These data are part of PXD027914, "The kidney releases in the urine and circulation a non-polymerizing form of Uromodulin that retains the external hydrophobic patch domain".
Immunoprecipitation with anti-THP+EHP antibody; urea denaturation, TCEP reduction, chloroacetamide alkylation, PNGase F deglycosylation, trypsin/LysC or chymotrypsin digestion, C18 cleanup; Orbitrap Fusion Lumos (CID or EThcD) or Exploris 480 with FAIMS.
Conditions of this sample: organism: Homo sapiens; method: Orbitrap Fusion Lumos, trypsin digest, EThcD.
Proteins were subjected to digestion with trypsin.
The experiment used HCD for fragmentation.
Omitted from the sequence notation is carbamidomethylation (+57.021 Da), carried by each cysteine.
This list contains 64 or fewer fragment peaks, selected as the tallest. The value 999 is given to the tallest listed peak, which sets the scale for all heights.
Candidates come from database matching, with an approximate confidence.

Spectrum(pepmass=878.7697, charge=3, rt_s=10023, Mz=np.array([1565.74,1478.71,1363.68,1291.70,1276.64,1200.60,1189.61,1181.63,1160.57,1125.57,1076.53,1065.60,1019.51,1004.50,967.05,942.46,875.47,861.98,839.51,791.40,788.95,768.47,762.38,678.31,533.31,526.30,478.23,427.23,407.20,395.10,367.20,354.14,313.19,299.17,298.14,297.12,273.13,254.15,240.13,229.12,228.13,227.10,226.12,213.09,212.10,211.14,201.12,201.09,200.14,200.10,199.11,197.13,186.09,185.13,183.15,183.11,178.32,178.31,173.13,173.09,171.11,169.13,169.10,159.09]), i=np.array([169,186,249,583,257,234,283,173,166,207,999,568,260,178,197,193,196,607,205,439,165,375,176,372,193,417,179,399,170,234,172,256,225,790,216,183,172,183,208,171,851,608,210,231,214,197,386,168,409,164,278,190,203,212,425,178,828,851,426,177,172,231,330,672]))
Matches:
#1 [Carbamyl]-AIAQVGTISANSDSSIGDIIAEAMEK: probable
Modifications: carbamylation on the N-terminus
Chemical formula: C109H184N30O43S
Theoretical neutral mass: 2633.2854 Da
Precursor error: +0.7 ppm
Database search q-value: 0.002
Matched peaks: 200.14 -> a2; 228.13 -> b2; 299.17 -> b3; 313.19 -> IAQ internal; 407.20 -> y3; 427.23 -> b4; 478.23 -> y4; 526.30 -> b5; 678.31 -> y6; 791.40 -> y7; 1019.51 -> y9; 1076.53 -> y10; 1189.61 -> y11; 1276.64 -> y12; 1363.68 -> y13; 1478.71 -> y14; 1565.74 -> y15